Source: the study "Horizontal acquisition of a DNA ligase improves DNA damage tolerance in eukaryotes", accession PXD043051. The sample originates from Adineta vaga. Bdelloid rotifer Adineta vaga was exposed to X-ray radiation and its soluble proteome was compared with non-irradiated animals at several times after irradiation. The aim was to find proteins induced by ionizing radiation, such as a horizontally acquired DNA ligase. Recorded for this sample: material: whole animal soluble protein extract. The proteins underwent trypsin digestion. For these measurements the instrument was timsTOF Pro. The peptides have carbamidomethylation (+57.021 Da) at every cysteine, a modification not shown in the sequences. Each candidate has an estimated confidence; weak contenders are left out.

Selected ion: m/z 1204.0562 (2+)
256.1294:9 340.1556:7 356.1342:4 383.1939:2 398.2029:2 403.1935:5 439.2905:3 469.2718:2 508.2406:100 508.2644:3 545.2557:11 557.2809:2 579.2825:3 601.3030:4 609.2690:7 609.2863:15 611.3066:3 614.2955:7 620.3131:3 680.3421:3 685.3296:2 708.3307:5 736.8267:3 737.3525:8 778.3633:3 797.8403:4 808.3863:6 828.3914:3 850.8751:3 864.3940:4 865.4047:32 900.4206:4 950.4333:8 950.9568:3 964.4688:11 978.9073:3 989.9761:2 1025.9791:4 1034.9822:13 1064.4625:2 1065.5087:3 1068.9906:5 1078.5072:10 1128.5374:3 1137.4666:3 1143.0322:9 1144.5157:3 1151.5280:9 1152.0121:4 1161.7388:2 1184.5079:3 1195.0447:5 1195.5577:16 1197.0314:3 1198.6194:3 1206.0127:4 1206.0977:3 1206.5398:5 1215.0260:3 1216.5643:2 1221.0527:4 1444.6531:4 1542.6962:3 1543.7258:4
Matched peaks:
y3 +SFS 340.1556
y5 +PA 508.2406
y6 +T 609.2863
y8 +GA 737.3525
y9 +A 808.3863
y10 +G 865.4047
y11 +V 964.4688
b5 545.2557
b7 +PW 828.3914
b9 +HW 1151.5280
b12 +EYV 1542.6962
b15++ +GAG 864.3940
b17++ +AT 950.4333
y21-H2O++ 1144.5157
b4-H2O 398.2029
b18-H2O++ 989.9761
b19-NH3++ 1025.9791
b20-H2O++ 1068.9906
b21-NH3++ 1143.0322
prec-H2O++ 1195.0447
prec-NH3++ 1195.5577
int(PAS) 256.1294
Candidates:
1) TVQSEPWHWEYVGAGATPASFS (0.99)
Calculated monoisotopic mass: 2406.0917 Da
Stretches of unproven order: T1-E5, P6-W7, H8-W9, E10-Y11, P18-A19, S20-S22